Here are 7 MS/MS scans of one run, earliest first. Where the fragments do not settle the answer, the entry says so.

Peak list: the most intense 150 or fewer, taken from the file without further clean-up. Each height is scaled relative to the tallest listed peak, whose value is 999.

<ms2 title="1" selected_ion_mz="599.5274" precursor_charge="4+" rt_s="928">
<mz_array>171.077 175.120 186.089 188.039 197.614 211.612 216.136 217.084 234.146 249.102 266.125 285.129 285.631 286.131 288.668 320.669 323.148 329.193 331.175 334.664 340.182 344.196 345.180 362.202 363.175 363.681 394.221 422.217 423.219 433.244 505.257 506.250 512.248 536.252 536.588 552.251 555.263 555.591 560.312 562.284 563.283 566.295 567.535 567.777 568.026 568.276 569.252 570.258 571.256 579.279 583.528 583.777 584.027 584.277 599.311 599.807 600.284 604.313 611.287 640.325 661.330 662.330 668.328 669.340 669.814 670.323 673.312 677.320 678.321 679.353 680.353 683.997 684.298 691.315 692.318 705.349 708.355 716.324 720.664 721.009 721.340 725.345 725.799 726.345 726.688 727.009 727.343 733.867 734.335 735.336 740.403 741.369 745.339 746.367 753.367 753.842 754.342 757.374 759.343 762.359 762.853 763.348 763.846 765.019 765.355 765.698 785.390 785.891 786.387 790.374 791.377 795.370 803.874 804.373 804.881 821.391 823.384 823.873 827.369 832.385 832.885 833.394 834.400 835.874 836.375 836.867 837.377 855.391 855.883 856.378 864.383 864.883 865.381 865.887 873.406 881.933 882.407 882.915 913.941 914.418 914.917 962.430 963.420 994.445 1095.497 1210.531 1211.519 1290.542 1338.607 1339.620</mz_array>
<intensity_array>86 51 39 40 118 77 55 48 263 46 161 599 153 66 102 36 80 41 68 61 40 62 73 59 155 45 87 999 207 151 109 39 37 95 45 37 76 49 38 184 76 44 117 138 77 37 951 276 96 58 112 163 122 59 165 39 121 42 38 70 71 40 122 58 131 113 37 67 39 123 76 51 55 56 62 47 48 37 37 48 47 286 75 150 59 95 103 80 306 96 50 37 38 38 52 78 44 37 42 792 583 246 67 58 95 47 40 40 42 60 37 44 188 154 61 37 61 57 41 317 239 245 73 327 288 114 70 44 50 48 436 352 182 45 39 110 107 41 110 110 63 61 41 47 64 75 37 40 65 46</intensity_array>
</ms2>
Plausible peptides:
1. HQGVM(ox)VGMGQKDS(fo)YVGDEAQSK | very weak
2. HQGVM(ox)VGMGQK(fo)DSYVGDEAQSK | very weak
Observed mass: 2394.080 Da
Fragment ions, assuming the first: 234.146 [y2]; 362.202 [y3]; 433.244 [y4]; 562.284 [y5]; 677.320 [y6]; 734.335 [y7]; 835.874 [y15^2]; 864.383 [y16^2]; 266.125 [b2]; 323.148 [b3]; 422.217 [b4]; 211.612 [b4^2]; 569.252 [b5]; 285.129 [b5^2]; 668.328 [b6]; 334.664 [b6^2]; 725.345 [b7]; 363.175 [b7^2]; 216.136 [y2-18]; 344.196 [y3-18]; 345.180 [y3-17]; 716.324 [y7-18]; 827.369 [y15-17^2]; 855.391 [y16-18^2]; 249.102 [b2-17]; 505.257 [b5-64]; 691.315 [b13-18^2]; 394.221 [a4]; 640.325 [a6]; 583.528 [parent-64^4]; 186.089 [int QG]; 285.631 [b5^2 isotope]; 286.131 [b5^2 2nd isotope]; 423.219 [b4 isotope]; 563.283 [y5 isotope]; 570.258 [b5 isotope]; 571.256 [b5 2nd isotope]; 583.777 [parent-64^4 isotope]; 584.027 [parent-64^4 2nd isotope]; 584.277 [parent-64^4 3rd isotope]; 678.321 [y6 isotope]; 726.345 [b7 isotope]; 727.343 [b7 2nd isotope]; 735.336 [y7 isotope]; 836.375 [y15^2 isotope]; 864.883 [y16^2 isotope]; 865.381 [y16^2 2nd isotope]; 865.887 [y16^2 3rd isotope]

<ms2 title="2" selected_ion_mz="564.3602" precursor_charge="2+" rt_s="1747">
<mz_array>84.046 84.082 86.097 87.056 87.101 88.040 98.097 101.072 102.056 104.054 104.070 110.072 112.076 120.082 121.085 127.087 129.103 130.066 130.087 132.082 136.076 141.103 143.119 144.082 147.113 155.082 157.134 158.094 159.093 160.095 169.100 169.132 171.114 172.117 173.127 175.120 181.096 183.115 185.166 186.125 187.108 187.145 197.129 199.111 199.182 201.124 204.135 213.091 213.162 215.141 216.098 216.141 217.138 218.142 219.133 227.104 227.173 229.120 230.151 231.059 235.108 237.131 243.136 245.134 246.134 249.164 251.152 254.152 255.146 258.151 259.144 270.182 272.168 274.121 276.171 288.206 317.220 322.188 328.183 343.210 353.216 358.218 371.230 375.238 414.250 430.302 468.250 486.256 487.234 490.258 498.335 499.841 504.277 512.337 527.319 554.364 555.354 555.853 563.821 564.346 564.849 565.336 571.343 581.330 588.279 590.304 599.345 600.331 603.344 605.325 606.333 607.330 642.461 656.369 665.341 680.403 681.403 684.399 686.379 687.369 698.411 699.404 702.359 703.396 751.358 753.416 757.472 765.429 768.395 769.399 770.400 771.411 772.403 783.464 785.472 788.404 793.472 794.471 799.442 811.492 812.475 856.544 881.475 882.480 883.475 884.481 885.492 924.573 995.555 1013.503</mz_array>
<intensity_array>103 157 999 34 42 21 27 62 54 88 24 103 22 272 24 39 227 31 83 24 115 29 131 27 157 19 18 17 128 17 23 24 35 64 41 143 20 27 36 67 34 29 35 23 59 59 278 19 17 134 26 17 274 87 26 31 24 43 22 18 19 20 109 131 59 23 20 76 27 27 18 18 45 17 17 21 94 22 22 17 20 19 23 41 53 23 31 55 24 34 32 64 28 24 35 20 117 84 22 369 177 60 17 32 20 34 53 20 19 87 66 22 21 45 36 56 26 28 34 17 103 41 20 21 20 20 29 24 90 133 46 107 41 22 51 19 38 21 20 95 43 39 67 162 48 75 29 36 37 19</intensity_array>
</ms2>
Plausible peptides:
1. EK(me)VDLVLLGK | moderate
2. E(me)KVDLVLLGK | very weak
Observed mass: 1126.706 Da
Fragment ions, assuming the first: 147.113 [y1]; 204.135 [y2]; 317.220 [y3]; 430.302 [y4]; 642.461 [y6]; 757.472 [y7]; 856.544 [y8]; 499.841 [y9^2]; 371.230 [b3]; 486.256 [b4]; 599.345 [b5]; 698.411 [b6]; 811.492 [b7]; 924.573 [b8]; 129.103 [y1-18]; 130.087 [y1-17]; 186.125 [y2-18]; 187.108 [y2-17]; 512.337 [y5-17]; 254.152 [b2-18]; 353.216 [b3-18]; 468.250 [b4-18]; 581.330 [b5-18]; 680.403 [b6-18]; 793.472 [b7-18]; 102.056 [a1]; 571.343 [a5]; 555.354 [parent-18^2]; 84.046 [Imm-E-18]; 84.082 [Imm-K-17]; 86.097 [Imm-L/I]; 88.040 [Imm-D]; 87.101 [Imm-L/I isotope]; 555.853 [parent-18^2 isotope]; 681.403 [b6-18 isotope]; 794.471 [b7-18 isotope]

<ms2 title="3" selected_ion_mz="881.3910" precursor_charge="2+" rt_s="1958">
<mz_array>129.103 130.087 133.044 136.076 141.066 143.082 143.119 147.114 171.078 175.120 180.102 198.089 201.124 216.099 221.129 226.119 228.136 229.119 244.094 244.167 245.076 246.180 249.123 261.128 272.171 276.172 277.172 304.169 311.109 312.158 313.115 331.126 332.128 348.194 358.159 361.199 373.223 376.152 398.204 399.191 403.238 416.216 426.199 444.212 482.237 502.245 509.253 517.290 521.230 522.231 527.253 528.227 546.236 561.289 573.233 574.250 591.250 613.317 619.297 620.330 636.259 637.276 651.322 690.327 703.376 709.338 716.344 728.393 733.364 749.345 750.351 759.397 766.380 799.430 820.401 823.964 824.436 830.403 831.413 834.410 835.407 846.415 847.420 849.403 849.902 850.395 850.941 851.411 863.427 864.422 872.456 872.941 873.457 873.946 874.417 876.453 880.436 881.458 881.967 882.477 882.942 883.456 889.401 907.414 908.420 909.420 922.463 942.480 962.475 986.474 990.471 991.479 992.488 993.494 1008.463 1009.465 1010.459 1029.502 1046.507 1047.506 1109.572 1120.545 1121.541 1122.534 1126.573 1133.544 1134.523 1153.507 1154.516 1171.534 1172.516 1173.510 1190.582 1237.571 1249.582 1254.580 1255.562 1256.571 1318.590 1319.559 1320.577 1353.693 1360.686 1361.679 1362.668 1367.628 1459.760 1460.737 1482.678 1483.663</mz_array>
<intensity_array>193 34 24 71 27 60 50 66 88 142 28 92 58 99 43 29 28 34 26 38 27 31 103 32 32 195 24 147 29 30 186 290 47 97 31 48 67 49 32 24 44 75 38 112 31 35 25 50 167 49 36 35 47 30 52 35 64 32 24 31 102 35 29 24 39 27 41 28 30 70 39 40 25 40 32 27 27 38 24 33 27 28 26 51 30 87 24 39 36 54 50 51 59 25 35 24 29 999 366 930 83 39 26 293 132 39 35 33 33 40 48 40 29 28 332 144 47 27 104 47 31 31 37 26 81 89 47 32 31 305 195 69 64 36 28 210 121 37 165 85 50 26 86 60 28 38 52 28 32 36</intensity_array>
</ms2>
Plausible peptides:
1. (cam)-GTDIM(ox)YTGTLDC(cam)WR | moderate
Observed mass: 1760.767 Da
Fragment ions: 175.120 [y1]; 361.199 [y2]; 521.230 [y3]; 636.259 [y4]; 749.345 [y5]; 850.395 [y6]; 907.414 [y7]; 1008.463 [y8]; 1171.534 [y9]; 216.099 [b2]; 331.126 [b3]; 444.212 [b4]; 591.250 [b5]; 889.401 [y7-18]; 1153.507 [y9-18]; 1482.678 [y12-64]; 198.089 [b2-18]; 313.115 [b3-18]; 426.199 [b4-18]; 527.253 [b5-64]; 573.233 [b5-18]; 416.216 [a4]; 133.044 [Imm-C(cam)]; 136.076 [Imm-Y]; 332.128 [b3 isotope]; 522.231 [y3 isotope]; 750.351 [y5 isotope]; 908.420 [y7 isotope]; 909.420 [y7 2nd isotope]; 1009.465 [y8 isotope]; 1154.516 [y9-18 isotope]

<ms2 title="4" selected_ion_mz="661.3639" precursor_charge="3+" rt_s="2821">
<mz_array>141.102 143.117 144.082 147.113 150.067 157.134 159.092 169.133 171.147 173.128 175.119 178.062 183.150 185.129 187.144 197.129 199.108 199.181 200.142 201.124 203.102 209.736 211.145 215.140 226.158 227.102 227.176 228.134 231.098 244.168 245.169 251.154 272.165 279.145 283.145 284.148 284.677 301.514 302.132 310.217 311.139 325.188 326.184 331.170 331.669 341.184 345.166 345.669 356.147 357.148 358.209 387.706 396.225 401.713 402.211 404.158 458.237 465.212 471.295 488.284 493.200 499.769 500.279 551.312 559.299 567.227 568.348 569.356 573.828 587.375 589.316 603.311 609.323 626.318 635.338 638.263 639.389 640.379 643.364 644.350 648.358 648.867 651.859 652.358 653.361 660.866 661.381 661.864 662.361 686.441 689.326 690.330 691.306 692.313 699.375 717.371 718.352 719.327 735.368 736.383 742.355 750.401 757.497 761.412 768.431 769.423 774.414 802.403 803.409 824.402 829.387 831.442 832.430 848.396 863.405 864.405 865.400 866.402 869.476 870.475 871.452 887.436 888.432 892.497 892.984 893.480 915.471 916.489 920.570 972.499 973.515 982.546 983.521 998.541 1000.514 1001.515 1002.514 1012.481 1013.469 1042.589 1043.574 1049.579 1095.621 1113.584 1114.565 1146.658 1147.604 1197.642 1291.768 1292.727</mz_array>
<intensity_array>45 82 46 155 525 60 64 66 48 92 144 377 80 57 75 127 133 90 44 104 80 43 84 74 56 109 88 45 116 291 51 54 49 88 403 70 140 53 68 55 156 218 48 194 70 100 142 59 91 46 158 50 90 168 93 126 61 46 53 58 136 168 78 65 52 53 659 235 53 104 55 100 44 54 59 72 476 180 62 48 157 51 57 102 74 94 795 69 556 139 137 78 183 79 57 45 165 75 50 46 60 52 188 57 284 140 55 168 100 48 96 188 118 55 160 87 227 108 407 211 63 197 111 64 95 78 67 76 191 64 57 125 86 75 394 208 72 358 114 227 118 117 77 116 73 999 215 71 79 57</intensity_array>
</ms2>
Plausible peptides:
1. (fo)-VAPEEHPVLLTEAPLNPK | strong
Calculated monoisotopic mass: 1981.0520 Da; Cleavages seen: 12 of 17; Observed mass: 1981.070 Da
Fragment ions: 147.113 [y1]; 244.168 [y2]; 358.209 [y3]; 471.295 [y4]; 568.348 [y5]; 284.677 [y5^2]; 639.389 [y6]; 768.431 [y7]; 869.476 [y8]; 1291.768 [y12]; 892.497 [y16^2]; 199.108 [b2]; 691.306 [b6]; 887.436 [b8]; 1000.514 [b9]; 1113.584 [b10]; 226.158 [y2-18]; 341.184 [y3-17]; 325.188 [int PLN]; 356.147 [int PEE]; 396.225 [int APLN]; 689.326 [int PEEHPV]; 245.169 [y2 isotope]; 357.148 [int PEE isotope]; 569.356 [y5 isotope]; 690.330 [int PEEHPV isotope]; 692.313 [b6 isotope]; 870.475 [y8 isotope]; 888.432 [b8 isotope]; 1001.515 [b9 isotope]; 1002.514 [b9 2nd isotope]

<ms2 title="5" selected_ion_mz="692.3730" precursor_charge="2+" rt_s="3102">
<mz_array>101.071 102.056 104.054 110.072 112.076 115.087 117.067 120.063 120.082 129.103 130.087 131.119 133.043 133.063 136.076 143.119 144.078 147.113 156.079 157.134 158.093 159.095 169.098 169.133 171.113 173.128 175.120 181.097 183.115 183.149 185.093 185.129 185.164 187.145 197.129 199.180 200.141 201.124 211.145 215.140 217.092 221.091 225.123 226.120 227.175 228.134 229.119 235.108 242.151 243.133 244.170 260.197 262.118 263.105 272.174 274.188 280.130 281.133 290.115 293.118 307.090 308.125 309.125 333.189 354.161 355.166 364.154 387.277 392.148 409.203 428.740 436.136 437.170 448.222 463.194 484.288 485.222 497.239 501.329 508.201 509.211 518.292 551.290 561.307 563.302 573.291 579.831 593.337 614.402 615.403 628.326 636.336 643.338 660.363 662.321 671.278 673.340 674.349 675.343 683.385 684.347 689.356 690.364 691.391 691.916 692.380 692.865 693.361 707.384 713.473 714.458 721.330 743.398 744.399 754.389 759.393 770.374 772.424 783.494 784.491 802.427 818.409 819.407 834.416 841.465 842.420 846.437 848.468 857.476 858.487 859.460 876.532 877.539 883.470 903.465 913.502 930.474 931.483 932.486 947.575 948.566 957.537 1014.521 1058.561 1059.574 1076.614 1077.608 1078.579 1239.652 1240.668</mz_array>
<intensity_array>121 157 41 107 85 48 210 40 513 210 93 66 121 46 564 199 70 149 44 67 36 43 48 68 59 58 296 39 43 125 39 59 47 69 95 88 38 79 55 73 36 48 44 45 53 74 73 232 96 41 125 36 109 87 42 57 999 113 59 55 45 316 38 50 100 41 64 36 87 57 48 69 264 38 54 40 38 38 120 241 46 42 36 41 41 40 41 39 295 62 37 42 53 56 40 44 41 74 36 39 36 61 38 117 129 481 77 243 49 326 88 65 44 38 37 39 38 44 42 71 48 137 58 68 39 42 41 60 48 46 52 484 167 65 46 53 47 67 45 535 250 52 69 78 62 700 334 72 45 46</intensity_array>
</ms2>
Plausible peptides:
1. (cam)-SYEAYVLNIVR | moderate
Observed mass: 1382.731 Da
Fragment ions: 175.120 [y1]; 274.188 [y2]; 387.277 [y3]; 614.402 [y5]; 713.473 [y6]; 876.532 [y7]; 947.575 [y8]; 1076.614 [y9]; 308.125 [b2]; 437.170 [b3]; 508.201 [b4]; 671.278 [b5]; 158.093 [y1-17]; 484.288 [y4-17]; 290.115 [b2-18]; 117.067 [a1]; 280.130 [a2]; 200.141 [int LN-28]; 228.134 [int LN]; 235.108 [int AY]; 364.154 [int YEA]; 102.056 [Imm-E]; 136.076 [Imm-Y]; 281.133 [a2 isotope]; 309.125 [b2 isotope]; 615.403 [y5 isotope]; 877.539 [y7 isotope]; 1077.608 [y9 isotope]

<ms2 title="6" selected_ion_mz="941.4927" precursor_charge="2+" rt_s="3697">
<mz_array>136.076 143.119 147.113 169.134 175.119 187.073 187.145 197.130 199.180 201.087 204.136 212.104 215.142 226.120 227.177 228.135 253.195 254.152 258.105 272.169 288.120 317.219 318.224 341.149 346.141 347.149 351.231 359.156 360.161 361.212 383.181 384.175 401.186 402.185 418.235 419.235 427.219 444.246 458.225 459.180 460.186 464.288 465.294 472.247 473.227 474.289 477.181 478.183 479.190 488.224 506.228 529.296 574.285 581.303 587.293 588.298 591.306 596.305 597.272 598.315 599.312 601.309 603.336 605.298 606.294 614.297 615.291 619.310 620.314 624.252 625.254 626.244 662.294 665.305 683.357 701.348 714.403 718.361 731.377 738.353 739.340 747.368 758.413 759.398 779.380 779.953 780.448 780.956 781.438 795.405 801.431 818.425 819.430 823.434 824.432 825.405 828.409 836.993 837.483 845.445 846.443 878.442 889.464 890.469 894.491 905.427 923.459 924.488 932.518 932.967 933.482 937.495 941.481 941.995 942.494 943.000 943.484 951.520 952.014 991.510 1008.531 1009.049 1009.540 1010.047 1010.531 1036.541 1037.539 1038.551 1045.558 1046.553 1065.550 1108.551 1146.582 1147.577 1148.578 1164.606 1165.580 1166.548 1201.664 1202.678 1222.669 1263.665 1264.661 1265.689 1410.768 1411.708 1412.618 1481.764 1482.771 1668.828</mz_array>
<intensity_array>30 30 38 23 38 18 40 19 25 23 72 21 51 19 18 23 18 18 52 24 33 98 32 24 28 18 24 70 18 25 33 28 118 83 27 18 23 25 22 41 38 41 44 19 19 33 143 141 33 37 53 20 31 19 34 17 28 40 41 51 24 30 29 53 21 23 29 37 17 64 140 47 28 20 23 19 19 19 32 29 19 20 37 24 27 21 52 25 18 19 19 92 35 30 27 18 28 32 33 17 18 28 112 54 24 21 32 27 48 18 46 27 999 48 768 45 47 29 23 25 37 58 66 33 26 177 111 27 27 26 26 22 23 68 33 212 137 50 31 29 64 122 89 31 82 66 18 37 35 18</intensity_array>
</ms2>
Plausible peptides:
1. ITGEAFVQFASQELAE(me)K | moderate
2. ITGEAFVQFASQELAEK(me) | very weak
Observed mass: 1880.971 Da
Fragment ions, assuming the first: 147.113 [y1]; 361.212 [y3]; 474.289 [y4]; 603.336 [y5]; 818.425 [y7]; 889.464 [y8]; 1036.541 [y9]; 1164.606 [y10]; 1263.665 [y11]; 1481.764 [y13]; 215.142 [b2]; 472.247 [b5]; 619.310 [b6]; 846.443 [b8]; 1146.582 [y10-18]; 1147.577 [y10-17]; 574.285 [y10-17^2]; 825.405 [y15-18^2]; 197.130 [b2-18]; 254.152 [b3-18]; 601.309 [b6-18]; 187.145 [a2]; 444.246 [a5]; 932.967 [parent-17^2]; 941.481 [parent^2]; 288.120 [int TGE]; 359.156 [int TGEA]; 458.225 [int SQEL]; 360.161 [int TGEA isotope]; 620.314 [b6 isotope]; 819.430 [y7 isotope]; 890.469 [y8 isotope]; 1037.539 [y9 isotope]; 1038.551 [y9 2nd isotope]; 1148.578 [y10-17 isotope]; 1264.661 [y11 isotope]; 1482.771 [y13 isotope]

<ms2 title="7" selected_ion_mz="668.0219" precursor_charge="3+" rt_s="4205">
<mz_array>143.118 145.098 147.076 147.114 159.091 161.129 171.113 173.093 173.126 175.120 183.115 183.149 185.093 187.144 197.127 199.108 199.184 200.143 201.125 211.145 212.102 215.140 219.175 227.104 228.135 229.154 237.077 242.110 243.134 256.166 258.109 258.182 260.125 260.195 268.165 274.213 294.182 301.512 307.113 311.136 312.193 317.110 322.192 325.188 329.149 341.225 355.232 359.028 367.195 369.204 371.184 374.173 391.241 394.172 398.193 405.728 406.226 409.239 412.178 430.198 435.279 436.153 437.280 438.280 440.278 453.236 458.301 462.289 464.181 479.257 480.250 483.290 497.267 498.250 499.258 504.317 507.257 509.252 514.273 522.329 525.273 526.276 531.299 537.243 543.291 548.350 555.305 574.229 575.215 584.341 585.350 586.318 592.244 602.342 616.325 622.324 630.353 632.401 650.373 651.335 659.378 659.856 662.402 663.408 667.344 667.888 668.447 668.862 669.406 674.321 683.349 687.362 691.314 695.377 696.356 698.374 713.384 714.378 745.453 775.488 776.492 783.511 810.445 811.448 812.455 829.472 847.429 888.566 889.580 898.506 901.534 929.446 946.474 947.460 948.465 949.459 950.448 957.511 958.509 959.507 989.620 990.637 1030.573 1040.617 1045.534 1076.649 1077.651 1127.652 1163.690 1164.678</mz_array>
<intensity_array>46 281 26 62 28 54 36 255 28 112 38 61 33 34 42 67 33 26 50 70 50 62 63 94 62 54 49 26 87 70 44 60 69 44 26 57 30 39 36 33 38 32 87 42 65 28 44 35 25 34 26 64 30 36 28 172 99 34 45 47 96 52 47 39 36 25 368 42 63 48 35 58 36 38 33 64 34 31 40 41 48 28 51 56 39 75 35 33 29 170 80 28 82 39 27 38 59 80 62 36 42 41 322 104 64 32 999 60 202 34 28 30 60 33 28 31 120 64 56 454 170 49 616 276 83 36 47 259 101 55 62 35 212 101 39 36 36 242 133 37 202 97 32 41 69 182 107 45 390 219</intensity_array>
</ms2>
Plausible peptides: unassigned
Observed mass: 2001.044 Da

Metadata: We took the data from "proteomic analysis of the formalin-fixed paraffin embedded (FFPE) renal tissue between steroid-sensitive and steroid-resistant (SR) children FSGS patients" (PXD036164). The sample was taken from Homo sapiens. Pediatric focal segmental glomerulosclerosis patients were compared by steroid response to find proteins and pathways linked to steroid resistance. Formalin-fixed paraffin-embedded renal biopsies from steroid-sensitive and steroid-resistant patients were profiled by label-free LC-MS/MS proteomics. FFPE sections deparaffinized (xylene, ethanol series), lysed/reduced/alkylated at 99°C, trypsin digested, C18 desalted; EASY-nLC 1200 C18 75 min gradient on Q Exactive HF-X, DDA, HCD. Recorded for this sample: material: kidney biopsy, formalin-fixed paraffin-embedded; clinical group: focal segmental glomerulosclerosis (children). The digesting enzyme was trypsin. Fragment ions were generated by HCD.